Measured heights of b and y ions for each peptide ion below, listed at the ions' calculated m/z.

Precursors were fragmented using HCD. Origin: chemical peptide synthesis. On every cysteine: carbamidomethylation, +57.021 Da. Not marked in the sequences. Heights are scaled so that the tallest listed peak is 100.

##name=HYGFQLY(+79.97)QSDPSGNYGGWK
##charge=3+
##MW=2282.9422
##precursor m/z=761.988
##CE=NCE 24
147.113   5 "y1"
447.235   6 "y4"
483.227   100 "y9^2+"
495.199   23 "b7^2+"
505.219   3 "b4"
540.741   11 "y10^2+"
559.229   6 "b8^2+"
584.257   2 "y11^2+"
602.745   15 "b9^2+"
610.298   2 "y5"
633.278   20 "b5"
660.258   2 "b10^2+"
724.341   2 "y6"
746.362   50 "b6"
769.801   2 "y13^2+"
781.363   10 "y7"
868.395   10 "y8"
919.365   3 "b15^2+"
965.448   79 "y9"
989.392   27 "b7"
1080.474   13 "y10"
1117.450   11 "b8"
1167.506   12 "y11"
1204.482   3 "b9"
1295.565   2 "y12"
1319.509   35 "b10"

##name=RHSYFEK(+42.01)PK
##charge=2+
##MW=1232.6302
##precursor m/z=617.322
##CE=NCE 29
147.113   14 "y1"
244.166   100 "y2"
381.199   2 "b3"
414.271   23 "y3"
495.743   20 "b7^2+"
544.263   4 "b4"
691.331   9 "b5"
820.374   46 "b6"
940.477   8 "y7"
990.479   100 "b7"
1077.536   8 "y8"

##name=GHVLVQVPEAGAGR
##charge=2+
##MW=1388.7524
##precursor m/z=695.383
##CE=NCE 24
175.119   1 "y1"
195.088   44 "b2"
294.156   81 "b3"
360.199   4 "y4"
407.240   51 "b4"
431.236   6 "y5"
506.309   58 "b5"
598.343   2 "y12^2+"
634.367   33 "b6"
657.331   100 "y7"
733.436   61 "b7"
756.400   40 "y8"
884.458   87 "y9"
983.527   58 "y10"
1096.611   66 "y11"
1195.679   35 "y12"

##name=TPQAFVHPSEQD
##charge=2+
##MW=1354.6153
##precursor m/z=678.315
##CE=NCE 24
134.045   6 "y1"
199.108   20 "b2"
262.103   17 "y2"
327.166   10 "b3"
391.146   5 "y3"
398.203   22 "b4"
545.272   17 "b5"
547.767   15 "b10^2+"
575.231   68 "y5"
579.265   21 "y10^2+"
611.796   63 "b11^2+"
627.791   100 "y11^2+"
644.340   21 "b6"
712.290   29 "y6"
781.399   42 "b7"
811.358   21 "y7"
958.427   44 "y8"
965.484   5 "b9"
1029.464   59 "y9"
1094.526   21 "b10"
1157.522   28 "y10"